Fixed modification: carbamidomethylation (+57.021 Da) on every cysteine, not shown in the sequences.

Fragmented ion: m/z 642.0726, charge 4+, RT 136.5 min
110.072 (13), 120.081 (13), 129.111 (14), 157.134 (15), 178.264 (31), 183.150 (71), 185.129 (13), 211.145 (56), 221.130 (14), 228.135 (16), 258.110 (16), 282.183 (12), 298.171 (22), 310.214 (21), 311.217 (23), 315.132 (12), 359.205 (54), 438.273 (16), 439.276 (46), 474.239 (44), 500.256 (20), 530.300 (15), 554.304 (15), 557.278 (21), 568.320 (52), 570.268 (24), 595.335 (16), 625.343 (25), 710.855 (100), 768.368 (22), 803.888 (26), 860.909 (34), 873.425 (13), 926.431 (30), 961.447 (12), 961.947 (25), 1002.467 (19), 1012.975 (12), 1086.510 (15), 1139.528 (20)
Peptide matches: {"LAPIFTAMNADPALHEYDVHPSR": "confident"}
Modifications: none; Calculated mass: 2564.2482 Da; From protein: N-formylglutamate amidohydrolase protein (RHE_CH03544, Q2K4D6); Residues: 236-258; Order not fixed by the main ion series: L1-A2, I4-T6, P12-L14, Y17-D18, V19-H20, P21-R23
Matched peaks:
immonium H 110.07
immonium F 120.08
a2 157.13
internal PI-CO 183.15
b2 185.13
internal PI 211.15
b3 282.18
y5(2+) 298.17
y3 359.21
y12(3+) 474.24
internal PIFTA 530.30
y9(2+) 570.27
y5 595.34
y12(2+) 710.86
y13(2+) 768.37
y14(2+) 803.89
y15(2+) 860.91
y7 873.43
y16(2+) 926.43
y17(2+) 961.95
y8 1002.47
y9 1139.53

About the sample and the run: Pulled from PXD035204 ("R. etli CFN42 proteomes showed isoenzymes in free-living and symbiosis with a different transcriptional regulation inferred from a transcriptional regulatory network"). Taxon: Rhizobium etli CFN 42. Conditions of this sample: strain: CFN42; material: bacteroids from root nodules; setting: symbiosis with Phaseolus vulgaris; time: 18 days post-inoculation. Digest: trypsin. Instrument used: LTQ. Fragmentation used: HCD.